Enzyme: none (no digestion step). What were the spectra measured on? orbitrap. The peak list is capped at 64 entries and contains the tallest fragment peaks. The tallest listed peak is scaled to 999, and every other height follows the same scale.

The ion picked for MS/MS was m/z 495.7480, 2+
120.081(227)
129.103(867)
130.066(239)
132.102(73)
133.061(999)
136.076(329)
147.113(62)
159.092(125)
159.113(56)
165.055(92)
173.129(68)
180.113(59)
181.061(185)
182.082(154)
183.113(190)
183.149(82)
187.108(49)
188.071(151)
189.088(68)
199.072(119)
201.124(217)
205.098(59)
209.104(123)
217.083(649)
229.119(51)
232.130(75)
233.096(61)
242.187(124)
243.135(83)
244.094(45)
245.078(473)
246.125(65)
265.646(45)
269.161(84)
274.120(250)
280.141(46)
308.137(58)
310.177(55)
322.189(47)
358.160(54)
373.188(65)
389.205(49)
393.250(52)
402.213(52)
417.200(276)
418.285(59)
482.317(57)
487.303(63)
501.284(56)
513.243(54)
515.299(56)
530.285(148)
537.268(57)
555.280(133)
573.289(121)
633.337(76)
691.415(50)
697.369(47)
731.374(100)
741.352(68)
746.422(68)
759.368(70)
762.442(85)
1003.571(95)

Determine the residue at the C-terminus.
N, asparagine.

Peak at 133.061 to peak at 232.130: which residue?
The distance between the peaks is 99.069, which fits the residue mass of valine (V), 99.068.

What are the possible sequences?
DELKSWVN
How sure: 0.98

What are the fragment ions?
y1 = 133.061, y2 = 232.130, y5 = 633.337, y6 = 746.422, b2 = 245.078, b3 = 358.160, b5 = 573.289, b6 = 759.368, b5-H2O = 555.280, b6-H2O = 741.352, a2 = 217.083, a6 = 731.374, SWV internal = 373.188, KSW internal = 402.213, KSWV internal = 501.284, LKSW internal = 515.299, Imm-W = 159.092